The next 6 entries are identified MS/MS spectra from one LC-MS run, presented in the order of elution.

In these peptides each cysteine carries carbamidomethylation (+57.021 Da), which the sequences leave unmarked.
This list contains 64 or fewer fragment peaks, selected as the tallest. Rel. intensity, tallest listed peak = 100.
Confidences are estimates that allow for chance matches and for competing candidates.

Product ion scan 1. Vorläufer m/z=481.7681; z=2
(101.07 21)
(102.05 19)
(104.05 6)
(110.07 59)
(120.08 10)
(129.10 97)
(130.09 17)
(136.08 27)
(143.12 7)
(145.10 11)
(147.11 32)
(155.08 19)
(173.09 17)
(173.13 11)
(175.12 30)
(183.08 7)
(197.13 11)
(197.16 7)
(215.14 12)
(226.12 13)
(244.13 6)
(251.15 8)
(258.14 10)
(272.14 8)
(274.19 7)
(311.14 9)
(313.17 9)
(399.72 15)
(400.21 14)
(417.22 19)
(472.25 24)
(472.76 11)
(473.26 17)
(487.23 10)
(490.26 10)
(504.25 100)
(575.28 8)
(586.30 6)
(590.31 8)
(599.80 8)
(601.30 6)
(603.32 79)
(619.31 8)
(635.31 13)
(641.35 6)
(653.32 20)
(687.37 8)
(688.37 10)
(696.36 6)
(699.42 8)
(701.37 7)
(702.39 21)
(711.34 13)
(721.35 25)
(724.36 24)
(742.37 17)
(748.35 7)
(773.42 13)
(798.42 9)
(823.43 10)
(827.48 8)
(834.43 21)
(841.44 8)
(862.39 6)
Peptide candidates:
#1 KLMSDLQK [confident, 99%]
Mods: none
Calculated mass: 961.5267 Da
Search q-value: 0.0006
Explained peaks:
101.07 immonium Q
104.05 immonium M
129.10 y1-H2O
130.09 y1-NH3
147.11 y1
258.14 y2-NH3
399.72 b7-H2O 2+
400.21 b7-NH3 2+
473.26 parent-NH3 2+
575.28 b5
590.31 y5
688.37 b6
721.35 y6
798.42 b7-H2O
834.43 y7
Further peaks fit a co-eluting peptide: EAQDKVAVVSQNR/3 at m/z 481.92, with y1 175.12, y3 417.22, y4 504.25, y5 603.32, y6 702.39, b7 742.37, y7 773.42, b8 841.44

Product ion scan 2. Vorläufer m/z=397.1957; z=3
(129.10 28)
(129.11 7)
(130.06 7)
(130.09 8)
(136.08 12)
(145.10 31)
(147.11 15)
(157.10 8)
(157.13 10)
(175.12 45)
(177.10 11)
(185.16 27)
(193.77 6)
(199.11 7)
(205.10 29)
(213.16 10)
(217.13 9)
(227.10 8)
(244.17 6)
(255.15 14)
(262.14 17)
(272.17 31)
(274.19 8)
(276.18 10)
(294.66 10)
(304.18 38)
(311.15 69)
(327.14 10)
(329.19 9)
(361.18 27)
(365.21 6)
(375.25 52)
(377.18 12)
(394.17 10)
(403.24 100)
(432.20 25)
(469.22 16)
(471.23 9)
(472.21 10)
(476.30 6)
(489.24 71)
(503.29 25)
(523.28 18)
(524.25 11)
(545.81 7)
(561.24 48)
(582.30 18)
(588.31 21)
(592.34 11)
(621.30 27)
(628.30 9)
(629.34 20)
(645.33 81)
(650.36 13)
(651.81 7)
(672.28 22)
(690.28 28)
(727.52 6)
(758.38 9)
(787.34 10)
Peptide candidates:
#1 RFVPEECPR [confident, 99%]
Mods: only the fixed ones
Calculated mass: 1188.5710 Da
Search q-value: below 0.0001
Explained peaks:
129.11 a1
175.12 y1
255.15 y2-NH3
272.17 y2
276.18 a2
304.18 b2
375.25 a3
394.17 y6 2+
403.24 b3
432.20 y3
561.24 y4
629.34 b5
672.28 y5-H2O
690.28 y5
758.38 b6
787.34 y6
Further peaks fit a co-eluting peptide: FGVQADR/2 at m/z 396.70, with b2 205.10, y3 361.18, y4 489.24, y5 588.31, y6 645.33

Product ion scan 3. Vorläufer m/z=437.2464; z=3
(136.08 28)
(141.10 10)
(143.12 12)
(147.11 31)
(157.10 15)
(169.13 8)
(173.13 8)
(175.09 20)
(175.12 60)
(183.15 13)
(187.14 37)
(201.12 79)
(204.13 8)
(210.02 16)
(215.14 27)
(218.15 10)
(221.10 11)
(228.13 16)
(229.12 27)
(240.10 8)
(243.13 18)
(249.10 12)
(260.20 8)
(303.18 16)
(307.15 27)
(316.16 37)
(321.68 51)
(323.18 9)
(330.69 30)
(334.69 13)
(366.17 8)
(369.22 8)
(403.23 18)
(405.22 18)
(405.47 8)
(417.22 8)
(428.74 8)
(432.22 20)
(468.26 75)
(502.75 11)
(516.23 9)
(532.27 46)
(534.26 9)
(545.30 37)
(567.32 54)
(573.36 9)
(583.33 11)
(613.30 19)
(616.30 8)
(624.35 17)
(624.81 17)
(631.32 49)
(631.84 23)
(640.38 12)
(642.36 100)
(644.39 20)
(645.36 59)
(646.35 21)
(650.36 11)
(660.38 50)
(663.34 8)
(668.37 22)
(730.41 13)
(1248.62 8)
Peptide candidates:
#1 RPVDVTPLEQR [confident, 99%]
Mods: none
Calculated mass: 1308.7150 Da
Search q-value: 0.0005
Explained peaks:
175.12 y1
303.18 y2
321.68 y5 2+
334.69 b6 2+
432.22 y3
468.26 b4
545.30 y4
567.32 b5
624.35 y5-H2O
640.38 a6
642.36 y5
650.36 b6-H2O
668.37 b6

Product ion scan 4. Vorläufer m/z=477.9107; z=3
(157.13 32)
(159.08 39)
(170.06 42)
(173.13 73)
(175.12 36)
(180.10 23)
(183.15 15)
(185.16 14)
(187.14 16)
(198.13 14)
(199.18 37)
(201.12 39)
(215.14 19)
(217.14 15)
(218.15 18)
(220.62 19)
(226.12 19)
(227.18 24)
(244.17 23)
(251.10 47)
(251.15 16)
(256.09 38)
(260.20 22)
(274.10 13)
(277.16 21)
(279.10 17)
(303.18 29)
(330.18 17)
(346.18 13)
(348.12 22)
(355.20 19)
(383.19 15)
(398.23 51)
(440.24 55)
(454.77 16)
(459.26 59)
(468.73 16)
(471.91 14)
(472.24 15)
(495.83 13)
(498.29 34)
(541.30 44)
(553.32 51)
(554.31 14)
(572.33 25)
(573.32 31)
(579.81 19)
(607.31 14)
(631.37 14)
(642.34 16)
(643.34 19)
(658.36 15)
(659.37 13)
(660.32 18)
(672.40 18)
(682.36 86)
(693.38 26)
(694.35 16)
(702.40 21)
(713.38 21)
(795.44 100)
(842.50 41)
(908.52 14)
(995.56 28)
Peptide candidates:
#1 GTDYSILEIHAGR [confident, 99%]
Mods: none
Calculated mass: 1430.7154 Da
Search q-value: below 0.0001
Explained peaks:
159.08 b2
175.12 y1
220.62 y4 2+
256.09 b3-H2O
274.10 b3
277.16 y5 2+
303.18 y3
398.23 y7 2+
440.24 y4
454.77 y8 2+
471.91 parent-H2O 3+
472.24 parent-NH3 3+
498.29 y9 2+
553.32 y5
579.81 y10 2+
682.36 y6
795.44 y7
908.52 y8
995.56 y9

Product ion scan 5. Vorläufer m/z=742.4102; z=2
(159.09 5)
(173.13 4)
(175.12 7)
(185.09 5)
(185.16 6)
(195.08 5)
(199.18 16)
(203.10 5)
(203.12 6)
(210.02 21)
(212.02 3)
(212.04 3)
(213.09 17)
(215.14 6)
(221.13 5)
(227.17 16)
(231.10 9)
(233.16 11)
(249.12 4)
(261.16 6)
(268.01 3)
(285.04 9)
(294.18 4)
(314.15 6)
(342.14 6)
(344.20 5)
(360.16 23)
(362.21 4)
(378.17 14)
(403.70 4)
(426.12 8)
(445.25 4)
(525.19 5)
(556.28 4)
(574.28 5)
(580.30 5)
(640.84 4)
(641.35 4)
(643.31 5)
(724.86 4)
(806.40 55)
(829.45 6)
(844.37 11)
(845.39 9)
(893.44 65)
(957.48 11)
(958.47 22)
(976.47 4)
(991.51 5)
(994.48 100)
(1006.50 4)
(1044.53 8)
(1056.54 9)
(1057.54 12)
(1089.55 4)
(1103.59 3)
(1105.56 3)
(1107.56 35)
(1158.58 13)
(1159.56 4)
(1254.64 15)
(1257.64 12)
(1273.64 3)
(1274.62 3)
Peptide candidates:
#1 ILVNSQYTASIFK [fairly confident, 90%]
Mods: none
Calculated mass: 1482.8082 Da
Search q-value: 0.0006
Explained peaks:
199.18 a2
227.17 b2
294.18 y2
829.45 y7
1044.53 y9
1158.58 y10
1257.64 y11
Further peaks fit a co-eluting peptide: ETFLTSPEELYR/2 at m/z 742.86, with y1 175.12, b2 231.10, b3 378.17, y4 580.30, y6 806.40, y7 893.44, y8 994.48, y9 1107.56, y10 1254.64

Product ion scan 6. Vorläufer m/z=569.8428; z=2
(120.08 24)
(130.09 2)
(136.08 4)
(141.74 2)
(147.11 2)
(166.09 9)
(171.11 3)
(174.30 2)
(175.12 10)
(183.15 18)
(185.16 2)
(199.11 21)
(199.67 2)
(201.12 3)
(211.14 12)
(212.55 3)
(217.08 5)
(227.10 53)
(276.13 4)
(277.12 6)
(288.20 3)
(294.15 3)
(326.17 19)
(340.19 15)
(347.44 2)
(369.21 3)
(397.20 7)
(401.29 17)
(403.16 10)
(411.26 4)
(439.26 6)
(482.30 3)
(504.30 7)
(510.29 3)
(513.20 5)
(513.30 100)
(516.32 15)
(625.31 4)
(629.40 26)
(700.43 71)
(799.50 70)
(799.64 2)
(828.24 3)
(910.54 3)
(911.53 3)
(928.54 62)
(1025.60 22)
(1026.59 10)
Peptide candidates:
#1 LPEVALDLLR [confident, 99%]
Mods: none
Calculated mass: 1137.6758 Da
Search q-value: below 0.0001
Explained peaks:
171.11 int. VA
175.12 y1
183.15 a2
199.11 int. PE-CO
211.14 b2
227.10 int. PE
288.20 y2
326.17 int. PEV
340.19 b3
397.20 int. PEVA
401.29 y3
411.26 a4
439.26 b4
482.30 a5
504.30 y9-H2O 2+
510.29 b5
513.30 y9 2+
516.32 y4
629.40 y5
700.43 y6
799.50 y7
910.54 y8-H2O
928.54 y8
1025.60 y9

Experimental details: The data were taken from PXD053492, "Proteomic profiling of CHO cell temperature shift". Taxon: Cricetulus griseus. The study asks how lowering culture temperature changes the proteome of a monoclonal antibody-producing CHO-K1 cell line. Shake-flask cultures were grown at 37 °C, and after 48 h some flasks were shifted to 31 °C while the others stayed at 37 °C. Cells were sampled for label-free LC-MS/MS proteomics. Sample conditions: strain: CHO-K1 (monoclonal antibody producing); material: cells; medium: SFM-II; treatment: temperature shift to 31 °C. The peptides come from proteins digested with trypsin. How were the spectra acquired? On Orbitrap Eclipse, using HCD.